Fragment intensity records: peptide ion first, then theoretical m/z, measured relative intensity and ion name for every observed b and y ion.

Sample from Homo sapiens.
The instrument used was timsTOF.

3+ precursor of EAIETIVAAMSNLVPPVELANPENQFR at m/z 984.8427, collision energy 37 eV
- pico 755.8860 intens. 100.0 = y_13++
- pico 918.9838 intens. 24.6 = y_16++
- pico 962.4998 intens. 18.1 = y_17++
- pico 322.1874 intens. 17.4 = y_2
- pico 314.1711 intens. 15.4 = b_3
- pico 790.3842 intens. 15.4 = y_6
- pico 657.3454 intens. 15.1 = b_6
- pico 805.4203 intens. 15.1 = y_14++
- pico 756.4138 intens. 13.9 = b_7
- pico 1609.8333 intens. 12.2 = y_14
- pico 898.4880 intens. 12.0 = b_9
- pico 904.4272 intens. 11.5 = y_7
- pico 450.2459 intens. 11.4 = y_3
- pico 564.2889 intens. 11.4 = y_4
- pico 975.4643 intens. 11.4 = y_8
- pico 1028.0200 intens. 11.0 = y_18++
- pico 1116.5605 intens. 10.0 = b_11
- pico 693.3315 intens. 9.5 = y_5
- pico 1510.7649 intens. 9.2 = y_13
- pico 1088.5483 intens. 9.0 = y_9
- pico 1230.6035 intens. 8.7 = b_12
- pico 1343.6875 intens. 8.5 = b_13
- pico 443.2137 intens. 8.0 = b_4
- pico 1029.5286 intens. 7.7 = b_10
- pico 544.2613 intens. 7.2 = b_5
- pico 827.4509 intens. 7.0 = b_8
- pico 1442.7560 intens. 7.0 = b_14
- pico 1099.0571 intens. 6.0 = y_20++
- pico 1217.5909 intens. 3.8 = y_10
- pico 1413.7122 intens. 3.7 = y_12

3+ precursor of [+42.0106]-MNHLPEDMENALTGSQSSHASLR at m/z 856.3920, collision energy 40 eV
- pico 1130.5549 intens. 100.0 = y_11
- pico 844.9047 intens. 84.8 = y_16++
- pico 446.2722 intens. 78.7 = y_4
- pico 486.7465 intens. 67.4 = y_9++
- pico 719.3105 intens. 64.6 = b_12++
- pico 1015.4658 intens. 62.9 = y_19++
- pico 505.7072 intens. 61.2 = b_8++
- pico 292.1692 intens. 52.8 = y_5++
- pico 538.2442 intens. 52.8 = b_4
- pico 1140.5374 intens. 52.8 = y_21++
- pico 583.3311 intens. 50.0 = y_5
- pico 757.3951 intens. 49.4 = y_7
- pico 1243.6389 intens. 46.1 = y_12
- pico 662.7684 intens. 44.9 = b_11++
- pico 769.8344 intens. 43.3 = b_13++
- pico 627.2499 intens. 42.7 = b_10++
- pico 622.3231 intens. 41.6 = y_12++
- pico 657.8417 intens. 40.5 = y_13++
- pico 565.7811 intens. 38.8 = y_11++
- pico 1029.5072 intens. 38.8 = y_10
- pico 1437.6138 intens. 38.8 = b_12
- pico 425.1602 intens. 37.1 = b_3
- pico 375.2350 intens. 36.0 = y_3
- pico 714.8631 intens. 30.3 = y_14++
- pico 885.4537 intens. 29.8 = y_8
- pico 1324.5297 intens. 27.0 = b_11
- pico 1197.5587 intens. 26.4 = y_22++
- pico 972.4857 intens. 23.6 = y_9
- pico 1253.4926 intens. 23.6 = b_10
- pico 670.3631 intens. 20.8 = y_6
- pico 879.3665 intens. 20.8 = b_7
- pico 1072.0078 intens. 19.7 = y_20++
- pico 1139.4496 intens. 18.5 = b_9
- pico 764.3396 intens. 17.4 = b_6

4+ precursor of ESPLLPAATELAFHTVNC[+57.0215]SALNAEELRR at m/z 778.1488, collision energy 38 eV
- pico 1051.0341 intens. 100.0 = y_18++
- pico 540.3028 intens. 71.9 = b_5
- pico 816.9097 intens. 66.3 = y_14++
- pico 1201.5977 intens. 65.2 = y_21++
- pico 287.1770 intens. 64.6 = y_4++
- pico 896.4674 intens. 61.8 = b_17++
- pico 1115.5553 intens. 60.1 = y_19++
- pico 994.4919 intens. 52.2 = y_17++
- pico 716.8517 intens. 47.8 = y_12++
- pico 444.3041 intens. 47.2 = y_3
- pico 1285.6426 intens. 42.1 = y_23++
- pico 887.4694 intens. 39.3 = y_7
- pico 427.2187 intens. 37.1 = b_4
- pico 314.1347 intens. 36.5 = b_3
- pico 702.3893 intens. 32.0 = y_5
- pico 1490.7690 intens. 31.5 = y_27++
- pico 885.4392 intens. 28.1 = y_15++
- pico 1166.0791 intens. 25.9 = y_20++
- pico 1193.6412 intens. 23.6 = b_12
- pico 708.3926 intens. 21.9 = b_7
- pico 789.9117 intens. 21.9 = b_15++
- pico 958.9734 intens. 14.1 = y_16++